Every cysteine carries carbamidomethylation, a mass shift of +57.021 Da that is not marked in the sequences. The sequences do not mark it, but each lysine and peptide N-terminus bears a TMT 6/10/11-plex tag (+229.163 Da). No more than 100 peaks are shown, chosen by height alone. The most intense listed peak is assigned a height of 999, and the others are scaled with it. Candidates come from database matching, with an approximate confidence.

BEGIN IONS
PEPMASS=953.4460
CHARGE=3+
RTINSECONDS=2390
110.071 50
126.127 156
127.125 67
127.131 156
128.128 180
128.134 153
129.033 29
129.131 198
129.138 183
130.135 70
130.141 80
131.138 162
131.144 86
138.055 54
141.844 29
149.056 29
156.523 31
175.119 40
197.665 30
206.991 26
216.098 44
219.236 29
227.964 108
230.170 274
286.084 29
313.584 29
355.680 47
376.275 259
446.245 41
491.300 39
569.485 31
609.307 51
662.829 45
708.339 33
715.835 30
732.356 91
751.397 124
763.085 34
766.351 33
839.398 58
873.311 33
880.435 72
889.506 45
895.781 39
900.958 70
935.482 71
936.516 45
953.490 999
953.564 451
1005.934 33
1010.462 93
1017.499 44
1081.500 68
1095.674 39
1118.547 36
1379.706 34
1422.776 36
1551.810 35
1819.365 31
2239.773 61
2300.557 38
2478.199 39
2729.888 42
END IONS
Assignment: TDYTEGNAASATNTNTHETCNK (strong, 90%)
Modifications: only the fixed ones; Theoretical neutral mass: 2857.3190 Da; Precursor mass error: -1.0 ppm; Matched intensity: 48%; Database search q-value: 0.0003; Stretches of unproven order: T1-D2, T4-E5, G6-N7, A9-N15, T19-N21
Peak assignments: 376.275 y1 | 751.397 y4 | 880.435 y5 | 1017.499 y6 | 1118.547 y7 | 446.245 b2 | 609.307 b3 | 839.398 b5 | 1010.462 b7 | 1081.500 b8 | 715.835 y10-NH3^2 | 766.351 y11-NH3^2 | 110.071 H immonium | 230.170 cleaved tag | 126.127 reporter | 127.125 reporter | 127.131 reporter | 128.128 reporter | 128.134 reporter | 129.131 reporter | 129.138 reporter | 130.135 reporter | 130.141 reporter | 131.138 reporter | 131.144 reporter

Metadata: Taxonomy: Drosophila melanogaster. Sample details: material: embryos; time: 18-24 h after egg laying; extract: anti-HA immunoprecipitation; mixed conditions: BRWD3-HA IP and Oregon-R control IP, 3 replicates each. Digest: trypsin. How were the spectra acquired? On Orbitrap Fusion, using HCD.